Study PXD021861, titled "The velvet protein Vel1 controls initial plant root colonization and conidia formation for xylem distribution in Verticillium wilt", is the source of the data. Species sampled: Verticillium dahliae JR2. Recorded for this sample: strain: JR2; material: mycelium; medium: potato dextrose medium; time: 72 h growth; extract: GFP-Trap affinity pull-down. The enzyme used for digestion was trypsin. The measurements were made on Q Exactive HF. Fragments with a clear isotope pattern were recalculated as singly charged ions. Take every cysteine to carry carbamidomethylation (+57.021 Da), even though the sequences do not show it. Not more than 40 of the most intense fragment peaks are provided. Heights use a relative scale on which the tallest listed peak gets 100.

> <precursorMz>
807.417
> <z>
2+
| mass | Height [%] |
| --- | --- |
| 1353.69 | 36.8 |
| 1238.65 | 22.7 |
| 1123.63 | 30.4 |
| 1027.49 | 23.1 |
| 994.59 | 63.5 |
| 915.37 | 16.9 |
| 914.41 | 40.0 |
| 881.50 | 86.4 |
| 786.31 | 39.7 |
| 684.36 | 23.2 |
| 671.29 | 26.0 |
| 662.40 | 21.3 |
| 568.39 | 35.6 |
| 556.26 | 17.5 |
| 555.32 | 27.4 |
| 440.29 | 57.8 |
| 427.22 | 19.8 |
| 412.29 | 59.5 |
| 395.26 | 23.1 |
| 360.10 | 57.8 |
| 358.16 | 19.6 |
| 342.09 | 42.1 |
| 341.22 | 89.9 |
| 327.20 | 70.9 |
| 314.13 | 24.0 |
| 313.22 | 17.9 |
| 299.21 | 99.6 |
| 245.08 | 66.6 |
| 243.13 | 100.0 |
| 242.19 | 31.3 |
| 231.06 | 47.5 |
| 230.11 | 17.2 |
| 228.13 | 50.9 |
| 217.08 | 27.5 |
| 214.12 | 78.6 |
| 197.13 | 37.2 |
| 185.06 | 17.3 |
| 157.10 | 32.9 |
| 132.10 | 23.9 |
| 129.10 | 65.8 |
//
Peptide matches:
#1 VGGLLKPSELEDDEL (0.99)
Modified residues: none | Theoretical neutral mass: 1612.8196 Da | Backbone bonds with an ion: 11 of 14 | Species: Verticillium dahliae | Precursor neutral mass: 1612.819 Da | Stretches of unproven order: V1-G2, P7-E9
Marked peaks: y2-H2O 243.13 | a4 299.21 | internal GGLL 341.22 | b9 881.50 | b3 214.12 | b4 327.20 | internal ED 245.08 | a2 129.10 | b10 994.59 | a5 412.29 | internal EDD 360.10 | b5 440.29 | internal GGL 228.13 | internal DD 231.06 | internal EDD-H2O 342.09 | b13 1353.69 | b6 568.39 | b2 157.10 | internal LK 242.19 | b11 1123.63 | internal SE 217.08 | internal PSELED 671.29 | internal PSE 314.13 | y1 132.10 | b12 1238.65 | internal PSEL 427.22 | y3-H2O 358.16 | internal PSELE 556.26